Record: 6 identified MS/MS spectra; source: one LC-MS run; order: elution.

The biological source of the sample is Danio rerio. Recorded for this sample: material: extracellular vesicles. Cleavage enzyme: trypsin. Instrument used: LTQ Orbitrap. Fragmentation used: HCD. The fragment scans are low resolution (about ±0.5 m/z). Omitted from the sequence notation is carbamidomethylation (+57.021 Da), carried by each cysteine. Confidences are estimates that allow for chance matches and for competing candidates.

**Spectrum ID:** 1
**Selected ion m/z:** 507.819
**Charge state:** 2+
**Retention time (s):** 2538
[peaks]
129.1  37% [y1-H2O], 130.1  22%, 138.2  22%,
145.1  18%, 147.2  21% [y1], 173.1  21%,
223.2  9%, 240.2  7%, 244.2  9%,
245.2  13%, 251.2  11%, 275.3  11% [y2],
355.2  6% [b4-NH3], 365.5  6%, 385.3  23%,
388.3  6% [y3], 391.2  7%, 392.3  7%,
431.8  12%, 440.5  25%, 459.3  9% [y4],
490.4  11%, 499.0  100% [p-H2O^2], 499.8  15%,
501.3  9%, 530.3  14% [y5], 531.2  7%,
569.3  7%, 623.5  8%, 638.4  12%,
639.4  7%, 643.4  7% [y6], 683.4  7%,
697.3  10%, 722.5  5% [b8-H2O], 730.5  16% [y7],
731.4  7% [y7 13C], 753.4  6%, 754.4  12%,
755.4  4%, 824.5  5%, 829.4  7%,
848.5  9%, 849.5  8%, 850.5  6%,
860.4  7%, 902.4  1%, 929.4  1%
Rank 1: QGVSLAALKK, probability 99%
Modified residues: none; Theoretical neutral mass: 1013.6233 Da; Share of listed intensity explained: 39%

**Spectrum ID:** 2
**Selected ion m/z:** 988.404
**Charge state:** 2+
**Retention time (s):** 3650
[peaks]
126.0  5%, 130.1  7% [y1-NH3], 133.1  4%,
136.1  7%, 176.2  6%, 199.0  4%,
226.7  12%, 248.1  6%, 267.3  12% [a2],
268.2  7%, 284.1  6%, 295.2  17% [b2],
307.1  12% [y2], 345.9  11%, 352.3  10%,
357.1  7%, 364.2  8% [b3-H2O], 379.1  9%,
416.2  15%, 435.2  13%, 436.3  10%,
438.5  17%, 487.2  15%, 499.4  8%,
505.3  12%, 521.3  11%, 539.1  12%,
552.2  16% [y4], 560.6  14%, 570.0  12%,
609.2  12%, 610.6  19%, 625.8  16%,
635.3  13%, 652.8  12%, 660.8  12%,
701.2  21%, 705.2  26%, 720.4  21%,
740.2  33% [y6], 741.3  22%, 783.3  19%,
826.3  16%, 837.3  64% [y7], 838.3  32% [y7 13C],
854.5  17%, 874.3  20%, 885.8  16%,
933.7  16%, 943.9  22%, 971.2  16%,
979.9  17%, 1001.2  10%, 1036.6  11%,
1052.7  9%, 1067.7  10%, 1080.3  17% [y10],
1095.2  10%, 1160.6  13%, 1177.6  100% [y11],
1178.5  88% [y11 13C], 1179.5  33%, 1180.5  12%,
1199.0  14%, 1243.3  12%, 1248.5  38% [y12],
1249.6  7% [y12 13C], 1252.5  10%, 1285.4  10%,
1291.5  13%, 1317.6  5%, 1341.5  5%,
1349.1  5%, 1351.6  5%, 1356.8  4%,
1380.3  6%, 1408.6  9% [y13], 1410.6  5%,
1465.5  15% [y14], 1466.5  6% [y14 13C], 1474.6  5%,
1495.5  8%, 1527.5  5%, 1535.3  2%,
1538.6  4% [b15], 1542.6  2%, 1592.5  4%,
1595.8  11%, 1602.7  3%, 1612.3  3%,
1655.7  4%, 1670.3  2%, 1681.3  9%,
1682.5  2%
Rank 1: FFSEGCAPGADPTSNMCK, probability 99%
Modified residues: only the fixed ones; Theoretical neutral mass: 1974.7910 Da; Share of listed intensity explained: 37%

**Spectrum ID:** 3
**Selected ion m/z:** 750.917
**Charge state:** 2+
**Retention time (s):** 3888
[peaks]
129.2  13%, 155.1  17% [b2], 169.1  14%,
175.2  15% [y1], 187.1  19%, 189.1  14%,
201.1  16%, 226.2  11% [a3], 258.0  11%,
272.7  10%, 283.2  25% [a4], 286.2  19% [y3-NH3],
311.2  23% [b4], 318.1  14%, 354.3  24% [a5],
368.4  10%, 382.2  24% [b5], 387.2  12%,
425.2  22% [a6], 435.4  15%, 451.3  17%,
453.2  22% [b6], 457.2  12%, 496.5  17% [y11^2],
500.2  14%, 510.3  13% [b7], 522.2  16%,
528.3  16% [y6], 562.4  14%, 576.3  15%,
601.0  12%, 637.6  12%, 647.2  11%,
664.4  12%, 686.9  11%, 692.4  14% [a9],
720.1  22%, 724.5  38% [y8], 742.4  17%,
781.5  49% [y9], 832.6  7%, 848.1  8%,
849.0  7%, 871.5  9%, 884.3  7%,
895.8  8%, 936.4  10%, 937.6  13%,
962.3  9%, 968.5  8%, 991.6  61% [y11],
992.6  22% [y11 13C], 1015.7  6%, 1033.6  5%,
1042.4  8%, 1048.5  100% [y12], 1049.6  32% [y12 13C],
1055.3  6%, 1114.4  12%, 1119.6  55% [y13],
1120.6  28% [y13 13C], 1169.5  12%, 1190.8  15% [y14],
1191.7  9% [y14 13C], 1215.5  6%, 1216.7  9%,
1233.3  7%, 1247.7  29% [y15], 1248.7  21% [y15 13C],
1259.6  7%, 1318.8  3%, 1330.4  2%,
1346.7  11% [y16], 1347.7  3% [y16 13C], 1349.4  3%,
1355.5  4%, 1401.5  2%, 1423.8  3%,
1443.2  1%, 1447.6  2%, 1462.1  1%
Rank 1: GPVGAAGPLGPVGPAGAR, probability 99%
Modified residues: none; Theoretical neutral mass: 1499.8209 Da; Share of listed intensity explained: 59%

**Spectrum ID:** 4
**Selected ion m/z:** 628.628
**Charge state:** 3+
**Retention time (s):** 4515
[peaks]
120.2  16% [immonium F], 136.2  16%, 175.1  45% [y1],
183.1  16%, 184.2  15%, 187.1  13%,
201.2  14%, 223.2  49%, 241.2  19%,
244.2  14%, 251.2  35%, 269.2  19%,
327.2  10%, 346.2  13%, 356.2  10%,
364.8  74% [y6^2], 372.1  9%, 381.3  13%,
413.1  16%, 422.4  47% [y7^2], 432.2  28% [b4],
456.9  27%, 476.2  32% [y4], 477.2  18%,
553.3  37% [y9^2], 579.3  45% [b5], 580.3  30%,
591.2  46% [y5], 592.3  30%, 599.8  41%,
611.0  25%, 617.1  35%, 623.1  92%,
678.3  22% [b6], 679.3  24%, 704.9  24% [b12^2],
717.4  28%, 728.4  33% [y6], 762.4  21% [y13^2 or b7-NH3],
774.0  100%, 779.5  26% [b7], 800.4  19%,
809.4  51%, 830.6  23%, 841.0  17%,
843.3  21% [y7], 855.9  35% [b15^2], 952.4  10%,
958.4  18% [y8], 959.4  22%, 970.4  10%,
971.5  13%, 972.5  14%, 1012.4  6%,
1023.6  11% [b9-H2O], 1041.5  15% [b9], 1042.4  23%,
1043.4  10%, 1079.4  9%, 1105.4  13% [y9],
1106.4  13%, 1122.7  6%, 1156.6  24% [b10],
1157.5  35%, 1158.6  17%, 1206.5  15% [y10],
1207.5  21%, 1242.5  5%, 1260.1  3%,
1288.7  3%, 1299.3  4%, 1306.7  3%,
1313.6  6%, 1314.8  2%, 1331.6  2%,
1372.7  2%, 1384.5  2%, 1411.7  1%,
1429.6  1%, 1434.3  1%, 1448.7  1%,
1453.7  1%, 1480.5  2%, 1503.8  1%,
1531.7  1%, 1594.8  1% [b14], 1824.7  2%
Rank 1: RGFAFVTFDDHDSVDR, probability 99%
Modified residues: none; Theoretical neutral mass: 1882.8598 Da; Share of listed intensity explained: 37%

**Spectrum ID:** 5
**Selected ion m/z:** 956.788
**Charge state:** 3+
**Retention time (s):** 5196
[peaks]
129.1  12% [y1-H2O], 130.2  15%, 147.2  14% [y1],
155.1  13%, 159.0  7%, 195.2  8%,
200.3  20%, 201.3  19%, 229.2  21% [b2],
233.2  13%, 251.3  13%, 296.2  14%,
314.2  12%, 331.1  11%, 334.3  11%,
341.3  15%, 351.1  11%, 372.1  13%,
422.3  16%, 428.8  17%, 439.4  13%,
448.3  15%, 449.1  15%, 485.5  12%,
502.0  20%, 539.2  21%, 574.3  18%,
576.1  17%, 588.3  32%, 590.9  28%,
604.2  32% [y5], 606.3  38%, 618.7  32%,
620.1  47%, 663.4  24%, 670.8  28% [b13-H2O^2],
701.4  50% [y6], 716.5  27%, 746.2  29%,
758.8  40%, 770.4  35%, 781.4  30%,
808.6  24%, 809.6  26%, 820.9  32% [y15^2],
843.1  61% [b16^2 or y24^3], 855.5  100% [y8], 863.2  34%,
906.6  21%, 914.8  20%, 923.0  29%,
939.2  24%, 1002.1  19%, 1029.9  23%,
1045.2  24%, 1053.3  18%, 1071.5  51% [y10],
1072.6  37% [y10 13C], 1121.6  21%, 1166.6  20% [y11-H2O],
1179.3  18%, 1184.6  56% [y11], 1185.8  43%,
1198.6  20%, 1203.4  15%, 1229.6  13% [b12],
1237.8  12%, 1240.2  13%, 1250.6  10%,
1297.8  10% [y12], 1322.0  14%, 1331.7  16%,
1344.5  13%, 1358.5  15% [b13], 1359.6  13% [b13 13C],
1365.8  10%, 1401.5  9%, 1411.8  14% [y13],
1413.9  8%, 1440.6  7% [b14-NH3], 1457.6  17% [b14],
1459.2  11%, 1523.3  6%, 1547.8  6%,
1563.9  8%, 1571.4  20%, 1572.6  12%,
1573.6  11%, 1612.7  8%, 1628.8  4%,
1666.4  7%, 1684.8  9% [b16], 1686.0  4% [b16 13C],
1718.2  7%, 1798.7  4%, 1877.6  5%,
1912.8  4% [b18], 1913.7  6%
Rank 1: VENDHGTASASCEVNILDTPGPPVNFK, probability 99%
Modified residues: only the fixed ones; Theoretical neutral mass: 2867.3396 Da; Share of listed intensity explained: 32%

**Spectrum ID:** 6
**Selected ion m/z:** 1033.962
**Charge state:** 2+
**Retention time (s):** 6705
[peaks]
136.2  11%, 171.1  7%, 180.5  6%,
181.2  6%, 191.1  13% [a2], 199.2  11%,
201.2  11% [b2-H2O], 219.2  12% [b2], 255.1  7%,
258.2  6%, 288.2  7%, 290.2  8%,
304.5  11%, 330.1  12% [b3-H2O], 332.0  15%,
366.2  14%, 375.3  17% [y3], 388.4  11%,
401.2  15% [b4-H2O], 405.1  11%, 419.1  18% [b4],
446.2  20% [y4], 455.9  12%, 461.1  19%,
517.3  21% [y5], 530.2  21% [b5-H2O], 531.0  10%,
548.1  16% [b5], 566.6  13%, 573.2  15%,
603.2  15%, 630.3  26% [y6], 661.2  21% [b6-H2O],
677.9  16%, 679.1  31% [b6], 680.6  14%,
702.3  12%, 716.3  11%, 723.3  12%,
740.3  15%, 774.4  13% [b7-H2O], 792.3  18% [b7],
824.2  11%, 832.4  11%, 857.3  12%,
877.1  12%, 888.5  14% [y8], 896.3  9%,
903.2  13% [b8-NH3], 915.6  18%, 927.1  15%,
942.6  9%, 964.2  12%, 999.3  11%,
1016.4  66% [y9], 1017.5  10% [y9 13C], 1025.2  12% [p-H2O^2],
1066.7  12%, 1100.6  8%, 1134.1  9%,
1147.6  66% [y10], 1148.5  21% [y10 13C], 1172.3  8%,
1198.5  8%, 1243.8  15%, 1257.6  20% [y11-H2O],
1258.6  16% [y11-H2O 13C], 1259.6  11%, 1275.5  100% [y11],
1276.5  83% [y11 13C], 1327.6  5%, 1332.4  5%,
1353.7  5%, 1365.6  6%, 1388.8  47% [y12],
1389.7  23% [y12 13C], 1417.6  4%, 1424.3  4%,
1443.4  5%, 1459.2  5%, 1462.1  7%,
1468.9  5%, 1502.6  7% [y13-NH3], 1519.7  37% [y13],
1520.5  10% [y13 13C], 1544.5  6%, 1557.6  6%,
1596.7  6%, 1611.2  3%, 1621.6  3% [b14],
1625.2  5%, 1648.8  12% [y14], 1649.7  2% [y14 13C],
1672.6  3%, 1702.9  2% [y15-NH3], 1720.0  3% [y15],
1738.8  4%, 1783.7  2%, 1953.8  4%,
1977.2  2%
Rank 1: SMEAEMIQMQEELAAAER, probability 99%
Modified residues: none; Theoretical neutral mass: 2065.9119 Da; Share of listed intensity explained: 60%